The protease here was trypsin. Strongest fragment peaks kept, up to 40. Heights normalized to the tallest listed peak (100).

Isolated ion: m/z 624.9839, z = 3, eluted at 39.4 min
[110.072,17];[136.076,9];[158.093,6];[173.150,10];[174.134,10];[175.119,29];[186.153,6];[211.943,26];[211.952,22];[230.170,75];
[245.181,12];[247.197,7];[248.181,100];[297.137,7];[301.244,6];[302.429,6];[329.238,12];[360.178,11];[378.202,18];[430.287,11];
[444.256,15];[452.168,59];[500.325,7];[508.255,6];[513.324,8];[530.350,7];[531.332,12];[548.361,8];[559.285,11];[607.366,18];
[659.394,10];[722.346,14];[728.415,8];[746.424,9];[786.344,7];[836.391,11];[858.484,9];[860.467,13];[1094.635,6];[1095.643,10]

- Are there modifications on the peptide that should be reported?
  Yes, it has a TMT 6/10/11-plex tag on the N-terminus and oxidation on M13.

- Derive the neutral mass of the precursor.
  Result 1871.930 Da; calc: (m/z − 1.00728) × 3.

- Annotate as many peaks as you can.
  y1 +R = 175.119; y4 +SVM(+15.99) = 508.255; y6 +YD = 786.344; b1 +(+229.16)-V = 329.238; b2 +T = 430.287; b3 +T = 531.332; b4 +Q = 659.394; b5 +S = 746.424; b6 +N = 860.467; y1-NH3 = 158.093; y4-CH4SO = 444.256; y5-CH4SO = 559.285; y6-CH4SO = 722.346; y7-CH4SO = 836.391; b3-H2O = 513.324; b5-H2O = 728.415; a1 = 301.244; immonium Y = 136.076; cleaved tag = 230.170

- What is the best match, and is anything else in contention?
  * (+229.16)-VTTQSNLNYDSVM(+15.99)R (0.99)